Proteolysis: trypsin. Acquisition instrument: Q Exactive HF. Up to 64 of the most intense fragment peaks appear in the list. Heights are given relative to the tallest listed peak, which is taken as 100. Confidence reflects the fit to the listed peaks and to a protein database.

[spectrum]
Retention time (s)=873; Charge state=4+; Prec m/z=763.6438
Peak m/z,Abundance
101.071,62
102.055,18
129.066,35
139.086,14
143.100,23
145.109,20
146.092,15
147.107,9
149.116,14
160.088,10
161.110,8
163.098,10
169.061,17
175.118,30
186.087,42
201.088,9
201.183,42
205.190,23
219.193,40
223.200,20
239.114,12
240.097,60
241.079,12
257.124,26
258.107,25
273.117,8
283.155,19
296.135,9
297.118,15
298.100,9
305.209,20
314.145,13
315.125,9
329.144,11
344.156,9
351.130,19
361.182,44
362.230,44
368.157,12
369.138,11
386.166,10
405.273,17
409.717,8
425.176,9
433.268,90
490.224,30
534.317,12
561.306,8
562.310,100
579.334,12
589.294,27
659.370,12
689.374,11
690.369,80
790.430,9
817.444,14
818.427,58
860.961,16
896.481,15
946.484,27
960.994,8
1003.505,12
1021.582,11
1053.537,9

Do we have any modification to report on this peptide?
Yes (an iTRAQ 8-plex tag on the N-terminus and an iTRAQ 8-plex tag on K18).

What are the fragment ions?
{"101.071": "Q immonium", "102.055": "E immonium", "175.118": "y1+", "186.087": "int. QG", "201.088": "int. AE", "240.097": "int. EQ-H2O", "257.124": "int. QQ", "258.107": "int. EQ", "273.117": "int. SGQ", "305.209": "intact tag", "314.145": "int. QQG", "329.144": "int. AEQ", "344.156": "y3-NH3+", "361.182": "y3+", "362.230": "b1+", "368.157": "int. EQQ-H2O", "386.166": "int. EQQ", "405.273": "a2+", "433.268": "b2+", "490.224": "y4+", "534.317": "a3+", "562.310": "b3+", "589.294": "y5+", "689.374": "y9++", "690.369": "b4+", "790.430": "a5+", "817.444": "y12++", "818.427": "b5+", "860.961": "y13++", "896.481": "y14++", "946.484": "b6+", "960.994": "y15++", "1003.505": "b7+", "1021.582": "y6+", "1053.537": "y17++"}

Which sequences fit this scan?
* [+304.2054]-GAEQQQGQEASGQAEQVK[+304.2054]VEGER [99%]